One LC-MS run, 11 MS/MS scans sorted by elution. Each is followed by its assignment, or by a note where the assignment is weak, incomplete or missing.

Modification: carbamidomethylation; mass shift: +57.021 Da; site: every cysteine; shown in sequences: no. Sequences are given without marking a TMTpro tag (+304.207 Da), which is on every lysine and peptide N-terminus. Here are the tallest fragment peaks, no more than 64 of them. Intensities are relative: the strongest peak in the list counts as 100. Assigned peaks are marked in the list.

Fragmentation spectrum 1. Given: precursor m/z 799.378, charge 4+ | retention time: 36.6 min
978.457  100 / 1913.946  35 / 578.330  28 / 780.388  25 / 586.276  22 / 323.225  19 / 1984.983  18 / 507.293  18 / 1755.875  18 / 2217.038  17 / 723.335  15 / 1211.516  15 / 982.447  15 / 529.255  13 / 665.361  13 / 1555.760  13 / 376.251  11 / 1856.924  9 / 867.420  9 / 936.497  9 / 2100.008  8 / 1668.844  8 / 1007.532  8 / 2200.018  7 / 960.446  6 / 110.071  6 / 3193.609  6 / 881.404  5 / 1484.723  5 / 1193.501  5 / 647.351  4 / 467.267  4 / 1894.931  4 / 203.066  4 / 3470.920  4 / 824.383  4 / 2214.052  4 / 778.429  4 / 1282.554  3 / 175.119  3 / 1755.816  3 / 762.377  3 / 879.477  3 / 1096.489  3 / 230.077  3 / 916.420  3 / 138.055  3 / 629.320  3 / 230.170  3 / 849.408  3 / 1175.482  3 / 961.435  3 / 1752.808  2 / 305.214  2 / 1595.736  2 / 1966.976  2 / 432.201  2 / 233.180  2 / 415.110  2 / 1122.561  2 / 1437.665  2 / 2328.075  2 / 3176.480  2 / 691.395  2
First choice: unassigned

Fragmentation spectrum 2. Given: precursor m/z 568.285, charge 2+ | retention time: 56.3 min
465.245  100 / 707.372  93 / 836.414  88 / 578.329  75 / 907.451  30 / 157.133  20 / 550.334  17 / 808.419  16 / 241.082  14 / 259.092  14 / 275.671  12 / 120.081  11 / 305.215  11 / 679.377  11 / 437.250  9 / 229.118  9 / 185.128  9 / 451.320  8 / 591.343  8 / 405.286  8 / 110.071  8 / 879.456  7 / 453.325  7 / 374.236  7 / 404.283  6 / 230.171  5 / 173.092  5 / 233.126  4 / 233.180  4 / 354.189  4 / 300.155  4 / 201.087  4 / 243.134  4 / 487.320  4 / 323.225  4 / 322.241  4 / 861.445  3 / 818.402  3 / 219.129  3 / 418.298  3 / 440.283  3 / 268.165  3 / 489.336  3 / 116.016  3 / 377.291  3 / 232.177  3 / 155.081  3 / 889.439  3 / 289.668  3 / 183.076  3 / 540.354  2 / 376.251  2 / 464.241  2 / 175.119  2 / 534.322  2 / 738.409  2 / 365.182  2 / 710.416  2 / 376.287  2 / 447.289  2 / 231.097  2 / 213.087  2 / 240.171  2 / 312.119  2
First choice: unknown

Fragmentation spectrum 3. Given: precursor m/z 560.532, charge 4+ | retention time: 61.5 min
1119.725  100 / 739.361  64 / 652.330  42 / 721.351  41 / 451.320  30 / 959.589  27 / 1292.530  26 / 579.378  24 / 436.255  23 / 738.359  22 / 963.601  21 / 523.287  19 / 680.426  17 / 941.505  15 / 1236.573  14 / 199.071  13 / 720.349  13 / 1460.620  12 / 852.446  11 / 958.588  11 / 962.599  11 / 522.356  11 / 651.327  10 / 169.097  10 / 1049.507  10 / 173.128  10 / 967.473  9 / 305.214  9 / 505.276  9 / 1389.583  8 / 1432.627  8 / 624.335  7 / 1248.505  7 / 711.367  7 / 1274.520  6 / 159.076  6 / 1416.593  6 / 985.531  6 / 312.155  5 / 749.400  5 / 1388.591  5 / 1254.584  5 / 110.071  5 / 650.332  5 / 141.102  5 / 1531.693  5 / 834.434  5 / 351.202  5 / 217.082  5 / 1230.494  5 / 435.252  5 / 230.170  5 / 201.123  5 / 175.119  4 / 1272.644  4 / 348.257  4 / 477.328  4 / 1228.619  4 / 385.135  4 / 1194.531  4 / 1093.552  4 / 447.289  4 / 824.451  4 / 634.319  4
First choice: not identified

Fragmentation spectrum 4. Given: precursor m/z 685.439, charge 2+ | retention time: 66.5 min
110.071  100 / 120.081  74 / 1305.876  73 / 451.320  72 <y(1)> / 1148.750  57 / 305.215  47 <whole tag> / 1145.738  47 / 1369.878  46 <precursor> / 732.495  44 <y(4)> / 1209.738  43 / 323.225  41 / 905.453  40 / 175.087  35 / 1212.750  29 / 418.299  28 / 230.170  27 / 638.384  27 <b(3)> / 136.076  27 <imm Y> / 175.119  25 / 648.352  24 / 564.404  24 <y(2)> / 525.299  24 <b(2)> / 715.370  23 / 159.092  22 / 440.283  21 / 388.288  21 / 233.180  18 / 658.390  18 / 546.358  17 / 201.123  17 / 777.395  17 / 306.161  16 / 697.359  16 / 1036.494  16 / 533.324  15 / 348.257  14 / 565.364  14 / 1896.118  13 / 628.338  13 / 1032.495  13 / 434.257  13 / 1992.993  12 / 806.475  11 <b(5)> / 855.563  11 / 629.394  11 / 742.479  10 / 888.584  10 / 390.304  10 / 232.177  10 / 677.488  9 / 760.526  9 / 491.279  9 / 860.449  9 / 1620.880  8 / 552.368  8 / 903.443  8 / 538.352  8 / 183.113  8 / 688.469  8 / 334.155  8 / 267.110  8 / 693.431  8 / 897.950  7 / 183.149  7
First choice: GYIPALK, 40% or other, 60%

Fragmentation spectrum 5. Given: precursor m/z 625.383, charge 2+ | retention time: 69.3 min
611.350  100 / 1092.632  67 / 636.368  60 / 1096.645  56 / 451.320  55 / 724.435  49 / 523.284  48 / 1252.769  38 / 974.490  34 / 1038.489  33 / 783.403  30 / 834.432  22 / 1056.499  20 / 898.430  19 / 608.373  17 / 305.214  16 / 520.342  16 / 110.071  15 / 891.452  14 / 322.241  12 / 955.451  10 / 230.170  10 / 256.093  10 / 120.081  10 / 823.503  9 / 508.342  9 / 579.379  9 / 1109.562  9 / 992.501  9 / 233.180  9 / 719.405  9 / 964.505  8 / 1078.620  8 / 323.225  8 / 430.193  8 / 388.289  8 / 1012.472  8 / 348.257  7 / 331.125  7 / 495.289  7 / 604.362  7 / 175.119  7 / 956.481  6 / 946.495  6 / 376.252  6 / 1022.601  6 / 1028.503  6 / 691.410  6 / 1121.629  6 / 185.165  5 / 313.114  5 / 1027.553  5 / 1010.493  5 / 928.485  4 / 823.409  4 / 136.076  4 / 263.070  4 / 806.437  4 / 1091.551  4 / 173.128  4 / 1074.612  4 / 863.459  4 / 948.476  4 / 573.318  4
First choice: unassigned

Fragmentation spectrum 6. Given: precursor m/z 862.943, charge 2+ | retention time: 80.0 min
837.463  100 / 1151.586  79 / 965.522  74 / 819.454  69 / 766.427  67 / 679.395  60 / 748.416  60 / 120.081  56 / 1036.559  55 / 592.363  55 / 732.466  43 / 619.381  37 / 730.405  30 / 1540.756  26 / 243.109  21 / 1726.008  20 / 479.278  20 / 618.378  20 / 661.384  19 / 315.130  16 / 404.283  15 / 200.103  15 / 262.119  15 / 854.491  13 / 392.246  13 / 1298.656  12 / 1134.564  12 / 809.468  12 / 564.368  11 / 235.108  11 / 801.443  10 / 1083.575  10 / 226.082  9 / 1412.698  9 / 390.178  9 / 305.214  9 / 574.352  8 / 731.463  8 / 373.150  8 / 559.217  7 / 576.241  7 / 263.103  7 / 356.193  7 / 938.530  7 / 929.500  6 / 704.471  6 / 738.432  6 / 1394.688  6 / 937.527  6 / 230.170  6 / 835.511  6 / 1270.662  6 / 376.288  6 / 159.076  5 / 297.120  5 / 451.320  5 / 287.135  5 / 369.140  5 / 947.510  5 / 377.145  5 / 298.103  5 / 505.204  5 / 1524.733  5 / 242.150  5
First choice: unassigned

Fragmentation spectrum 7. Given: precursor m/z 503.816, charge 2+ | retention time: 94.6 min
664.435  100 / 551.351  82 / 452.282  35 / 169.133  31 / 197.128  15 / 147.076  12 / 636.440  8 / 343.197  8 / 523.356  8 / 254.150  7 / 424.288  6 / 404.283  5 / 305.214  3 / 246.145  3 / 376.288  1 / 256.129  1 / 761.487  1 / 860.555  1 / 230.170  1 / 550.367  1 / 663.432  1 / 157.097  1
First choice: no confident match

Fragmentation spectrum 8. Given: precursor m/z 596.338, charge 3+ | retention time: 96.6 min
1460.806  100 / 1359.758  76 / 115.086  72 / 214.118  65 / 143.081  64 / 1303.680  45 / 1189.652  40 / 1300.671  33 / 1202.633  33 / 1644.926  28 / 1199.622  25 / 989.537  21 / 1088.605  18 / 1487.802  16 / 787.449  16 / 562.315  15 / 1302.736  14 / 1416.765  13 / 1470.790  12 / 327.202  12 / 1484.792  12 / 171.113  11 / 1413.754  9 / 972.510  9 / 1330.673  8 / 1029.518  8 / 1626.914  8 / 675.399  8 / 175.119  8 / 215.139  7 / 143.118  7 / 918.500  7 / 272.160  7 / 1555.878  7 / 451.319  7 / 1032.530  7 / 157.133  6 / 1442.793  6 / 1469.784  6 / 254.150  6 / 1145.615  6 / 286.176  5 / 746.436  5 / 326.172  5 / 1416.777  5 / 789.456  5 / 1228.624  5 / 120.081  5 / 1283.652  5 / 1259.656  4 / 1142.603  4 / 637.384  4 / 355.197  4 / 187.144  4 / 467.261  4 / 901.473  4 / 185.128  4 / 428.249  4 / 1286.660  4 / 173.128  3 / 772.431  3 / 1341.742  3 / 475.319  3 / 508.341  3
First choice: no reliable match

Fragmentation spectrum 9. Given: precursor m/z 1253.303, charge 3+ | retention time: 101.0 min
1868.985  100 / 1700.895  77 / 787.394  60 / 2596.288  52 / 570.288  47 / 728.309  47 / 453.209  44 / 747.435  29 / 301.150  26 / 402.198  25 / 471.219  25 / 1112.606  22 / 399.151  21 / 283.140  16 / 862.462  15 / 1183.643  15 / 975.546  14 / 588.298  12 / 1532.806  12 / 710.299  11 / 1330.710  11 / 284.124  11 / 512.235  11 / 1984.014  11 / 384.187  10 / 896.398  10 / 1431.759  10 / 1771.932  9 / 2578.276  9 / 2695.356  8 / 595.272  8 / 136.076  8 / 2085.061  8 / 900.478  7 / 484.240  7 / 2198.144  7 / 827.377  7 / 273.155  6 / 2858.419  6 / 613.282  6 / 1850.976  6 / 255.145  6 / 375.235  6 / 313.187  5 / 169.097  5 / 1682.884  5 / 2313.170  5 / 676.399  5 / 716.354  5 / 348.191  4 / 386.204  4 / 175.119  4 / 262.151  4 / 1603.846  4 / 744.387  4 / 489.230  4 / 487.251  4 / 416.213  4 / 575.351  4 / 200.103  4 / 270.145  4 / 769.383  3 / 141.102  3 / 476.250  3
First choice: none found

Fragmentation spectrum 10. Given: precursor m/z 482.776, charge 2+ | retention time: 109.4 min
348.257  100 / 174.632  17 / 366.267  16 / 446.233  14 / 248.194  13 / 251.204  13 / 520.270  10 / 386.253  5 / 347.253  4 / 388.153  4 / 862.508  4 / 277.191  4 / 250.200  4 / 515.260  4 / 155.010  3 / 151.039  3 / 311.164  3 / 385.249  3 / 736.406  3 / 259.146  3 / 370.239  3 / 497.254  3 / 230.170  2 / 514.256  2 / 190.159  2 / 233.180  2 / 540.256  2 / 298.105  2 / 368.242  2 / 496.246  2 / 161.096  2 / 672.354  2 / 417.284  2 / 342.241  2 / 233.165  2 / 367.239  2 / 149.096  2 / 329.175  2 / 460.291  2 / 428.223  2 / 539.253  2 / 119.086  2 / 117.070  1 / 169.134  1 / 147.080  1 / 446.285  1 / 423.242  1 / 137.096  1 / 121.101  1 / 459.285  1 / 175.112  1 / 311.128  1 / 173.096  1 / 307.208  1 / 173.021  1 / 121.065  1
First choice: no reliable match

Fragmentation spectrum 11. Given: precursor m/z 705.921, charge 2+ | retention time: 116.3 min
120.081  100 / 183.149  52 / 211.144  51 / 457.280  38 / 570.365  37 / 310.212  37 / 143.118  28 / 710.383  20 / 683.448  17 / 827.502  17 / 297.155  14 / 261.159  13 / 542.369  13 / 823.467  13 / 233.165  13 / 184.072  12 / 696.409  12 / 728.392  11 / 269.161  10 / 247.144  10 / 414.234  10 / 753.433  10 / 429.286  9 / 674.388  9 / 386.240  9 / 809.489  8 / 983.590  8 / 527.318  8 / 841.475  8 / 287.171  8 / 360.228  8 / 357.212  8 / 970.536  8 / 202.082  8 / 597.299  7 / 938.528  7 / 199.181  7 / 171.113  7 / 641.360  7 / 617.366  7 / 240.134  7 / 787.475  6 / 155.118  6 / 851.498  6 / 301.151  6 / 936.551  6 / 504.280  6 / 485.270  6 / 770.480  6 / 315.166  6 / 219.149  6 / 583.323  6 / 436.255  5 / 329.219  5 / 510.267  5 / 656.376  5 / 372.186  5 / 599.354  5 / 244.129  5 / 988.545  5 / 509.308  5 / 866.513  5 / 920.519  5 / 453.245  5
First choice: no peptide assigned

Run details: Derived from Rattus norvegicus. Experimental condition: material: hippocampus; time: aged (70 weeks old at start); tmt mix: ethanol gavage and water gavage rats; fraction: 18. The peptides result from digestion with trypsin. The mass spectrometer was Q Exactive HF.